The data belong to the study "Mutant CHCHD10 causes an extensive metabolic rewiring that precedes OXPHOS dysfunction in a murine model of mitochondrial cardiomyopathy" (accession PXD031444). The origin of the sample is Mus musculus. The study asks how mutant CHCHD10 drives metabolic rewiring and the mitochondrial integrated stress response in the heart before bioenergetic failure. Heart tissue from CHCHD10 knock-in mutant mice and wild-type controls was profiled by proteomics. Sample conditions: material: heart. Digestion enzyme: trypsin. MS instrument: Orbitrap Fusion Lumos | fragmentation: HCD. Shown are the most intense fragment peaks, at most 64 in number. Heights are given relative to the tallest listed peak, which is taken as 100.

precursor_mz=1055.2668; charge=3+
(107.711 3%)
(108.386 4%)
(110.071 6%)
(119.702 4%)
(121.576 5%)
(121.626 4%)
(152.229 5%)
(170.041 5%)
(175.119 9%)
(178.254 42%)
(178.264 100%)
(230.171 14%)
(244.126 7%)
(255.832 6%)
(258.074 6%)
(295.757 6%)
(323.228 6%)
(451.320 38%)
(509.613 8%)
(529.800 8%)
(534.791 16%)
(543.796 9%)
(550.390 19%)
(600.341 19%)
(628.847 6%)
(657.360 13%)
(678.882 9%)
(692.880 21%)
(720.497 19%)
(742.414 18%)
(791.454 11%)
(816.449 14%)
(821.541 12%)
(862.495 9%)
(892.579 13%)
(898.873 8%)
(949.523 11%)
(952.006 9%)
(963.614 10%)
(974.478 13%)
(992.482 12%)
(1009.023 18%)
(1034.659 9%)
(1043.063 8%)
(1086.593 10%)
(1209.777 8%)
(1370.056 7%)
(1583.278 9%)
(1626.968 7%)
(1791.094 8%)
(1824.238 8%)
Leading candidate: TK[+304.2071]EQASHLGGAVFSGAGNIAAATGLVK[+304.2071]
Conf.: 98%
Modifications: a TMTpro tag on K2 and a TMTpro tag on K27
Elemental formula: C127[13C]14H233N35[15N]4O42
Calculated monoisotopic mass: 3162.7646 Da
Error: +4.4 ppm
Share of listed intensity explained: 46%
Bonds covered: 18 of 26
Organism: Mus musculus
Assigned peaks:
  451.320 y1+
  692.880 b11++
  720.497 y4+
  600.341 b8++
  550.390 y2+
  1009.023 b18++
  742.414 b12++
  534.791 b7-H2O++
  892.579 y6+
  657.360 b10++
  821.541 y5+
  949.523 b6+
  791.454 b4+
  963.614 y7+
  1086.593 b7+
  862.495 b5+
  1034.659 y8+
  543.796 b7++
  952.006 b17++
  110.071 imm H
  628.847 b9++